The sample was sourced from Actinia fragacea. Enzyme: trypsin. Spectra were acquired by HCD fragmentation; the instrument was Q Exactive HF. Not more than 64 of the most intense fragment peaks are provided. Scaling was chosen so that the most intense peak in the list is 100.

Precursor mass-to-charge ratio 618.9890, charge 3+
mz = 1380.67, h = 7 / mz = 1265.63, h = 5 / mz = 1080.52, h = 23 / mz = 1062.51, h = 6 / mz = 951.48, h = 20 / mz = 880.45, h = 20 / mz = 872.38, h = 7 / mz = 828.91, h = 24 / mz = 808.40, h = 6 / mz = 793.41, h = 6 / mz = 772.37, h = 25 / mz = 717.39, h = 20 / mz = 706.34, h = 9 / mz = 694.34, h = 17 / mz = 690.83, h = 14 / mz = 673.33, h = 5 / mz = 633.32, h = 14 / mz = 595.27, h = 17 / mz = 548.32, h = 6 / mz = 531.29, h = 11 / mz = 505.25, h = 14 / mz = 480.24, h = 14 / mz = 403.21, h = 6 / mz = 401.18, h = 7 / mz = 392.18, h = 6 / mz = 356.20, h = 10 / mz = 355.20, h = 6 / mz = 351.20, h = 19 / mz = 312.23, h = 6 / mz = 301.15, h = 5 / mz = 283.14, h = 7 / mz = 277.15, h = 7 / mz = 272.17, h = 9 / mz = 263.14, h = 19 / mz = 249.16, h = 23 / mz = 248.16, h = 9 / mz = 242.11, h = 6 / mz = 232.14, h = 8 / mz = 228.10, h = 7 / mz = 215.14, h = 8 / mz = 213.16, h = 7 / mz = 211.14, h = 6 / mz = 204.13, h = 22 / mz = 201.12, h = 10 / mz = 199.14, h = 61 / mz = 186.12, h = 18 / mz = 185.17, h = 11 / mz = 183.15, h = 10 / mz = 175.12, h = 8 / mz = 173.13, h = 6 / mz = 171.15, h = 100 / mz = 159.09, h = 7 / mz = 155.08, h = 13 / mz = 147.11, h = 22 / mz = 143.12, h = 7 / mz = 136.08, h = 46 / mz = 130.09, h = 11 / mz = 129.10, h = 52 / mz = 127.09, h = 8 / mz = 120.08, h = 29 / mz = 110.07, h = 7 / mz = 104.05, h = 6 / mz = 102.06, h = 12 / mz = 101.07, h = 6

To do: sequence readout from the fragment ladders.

For precursor m/z 618.9890 and charge 3+: neutral mass 1853.945 Da.

The y series is read from the C-terminus and starts from water plus a proton (19.018):
y1 147.11: +128.09 = K
y2 204.13: +57.02 = G
y3 351.20: +147.07 = F
y4 480.24: +129.04 = E
y5 595.27: +115.03 = D
y6 694.34: +99.07 = V
y7 793.41: +99.07 = V
y9 951.48: +158.07 = a gap that fits A + S, or G + T (order open)
y10 1080.52: +129.04 = E
y12 1265.63: +185.11 = a gap that fits G + K (order open)
y13 1380.67: +115.04 = D
Remainder from the last y ion to MH+: 474.28 = an unresolved gap

b ions read from the N-terminal end; the starting point is a proton (1.007):
b2 199.14: +198.13 = maybe V + V
b3 312.23: +113.09 = L/I

b 312.23 plus y 1380.67 differs from the neutral mass plus two protons by 163.06 = Y

Sequence with mass gaps: [gap 198.13]LYD[gap 185.11]E[gap 158.07]VVDEFGK. Each L may be isoleucine.

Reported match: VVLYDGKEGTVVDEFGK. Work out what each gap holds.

198.13 Da is VV, whose residues add up to 198.137.
185.11 Da is GK, whose residues add up to 185.116.
158.07 Da is GT, whose residues add up to 158.069.
The peptide's calculated mass is 1853.941 Da.

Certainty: 99%
Assignments:
  102.06 imm E
  120.08 imm F
  129.10 y1-H2O
  130.09 y1-NH3
  136.08 imm Y
  147.11 y1
  171.15 a2
  173.13 internal-TV-CO
  185.17 internal-VL-CO
  186.12 y2-H2O
  199.14 b2
  201.12 internal-TV
  204.13 y2
  213.16 internal-VL
  249.16 internal-LY-CO
  277.15 internal-LY
  301.15 internal-DGK
  312.23 b3
  351.20 y3
  392.18 internal-LYD
  480.24 y4
  595.27 y5
  633.32 y12++
  690.83 y13++
  694.34 y6
  772.37 y14++
  793.41 y7
  828.91 y15++
  951.48 y9
  1062.51 y10-H2O
  1080.52 y10
  1265.63 y12
  1380.67 y13